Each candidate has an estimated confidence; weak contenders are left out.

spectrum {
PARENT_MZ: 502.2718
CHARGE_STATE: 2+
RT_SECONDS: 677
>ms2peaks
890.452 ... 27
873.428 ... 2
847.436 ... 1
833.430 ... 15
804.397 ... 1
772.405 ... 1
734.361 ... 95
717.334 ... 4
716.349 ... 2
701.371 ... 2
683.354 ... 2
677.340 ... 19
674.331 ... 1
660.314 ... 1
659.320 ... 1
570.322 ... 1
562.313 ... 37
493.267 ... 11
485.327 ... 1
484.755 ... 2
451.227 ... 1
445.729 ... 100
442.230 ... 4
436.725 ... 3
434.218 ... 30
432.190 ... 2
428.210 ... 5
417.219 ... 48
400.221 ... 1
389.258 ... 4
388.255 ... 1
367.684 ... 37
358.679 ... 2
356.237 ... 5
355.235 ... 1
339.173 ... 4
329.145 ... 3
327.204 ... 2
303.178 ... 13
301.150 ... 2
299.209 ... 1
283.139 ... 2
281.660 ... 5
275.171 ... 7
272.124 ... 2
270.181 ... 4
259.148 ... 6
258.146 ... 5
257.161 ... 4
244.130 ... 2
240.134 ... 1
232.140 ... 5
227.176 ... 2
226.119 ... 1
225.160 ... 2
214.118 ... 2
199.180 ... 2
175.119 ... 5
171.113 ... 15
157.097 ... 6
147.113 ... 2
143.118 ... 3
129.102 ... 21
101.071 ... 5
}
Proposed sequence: LGVGDKMAGR (confidence 99%)
Mass error: +1.0 ppm
Explained intensity: 89%
Cleavages seen: 9 of 9
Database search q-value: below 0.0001
Measured neutral mass: 1002.529 Da
Residues whose order the peaks leave open: none
Explained peaks:
445.73  y9²⁺
734.36  y7
417.22  y8²⁺
367.68  y7²⁺
562.31  y5
434.22  y4
890.45  y9
129.10  internal GV-CO
677.34  y6
833.43  y8
171.11  b2
303.18  y3
493.27  precursor-H2O²⁺
157.10  internal GV
175.12  y1
281.66  y5²⁺
232.14  y2
717.33  y7-NH3
339.17  y6²⁺
270.18  b3
442.23  b5
329.15  internal GVGD
143.12  a2
436.73  y9-H2O²⁺
716.35  y7-H2O
358.68  y7-H2O²⁺
272.12  internal VGD
701.37  b7
244.13  internal DK
683.35  b7-H2O
432.19  internal GDKM
873.43  y9-NH3
327.20  b4
301.15  internal GDK
214.12  internal GVG
660.31  y6-NH3
570.32  b6
299.21  a4
772.41  b8
400.22  internal VGDK

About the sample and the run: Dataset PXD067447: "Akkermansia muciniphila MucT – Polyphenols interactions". The sample analysed here came from Akkermansia muciniphila ATCC BAA-835. Experimental condition: strain: MucT (ATCC BAA-835); material: cells; medium: basal medium; treatment: vehicle control; time: 12 h. Proteins were cut into peptides with trypsin. Mass spectrometer: Orbitrap Exploris 480. Fragmentation method: HCD.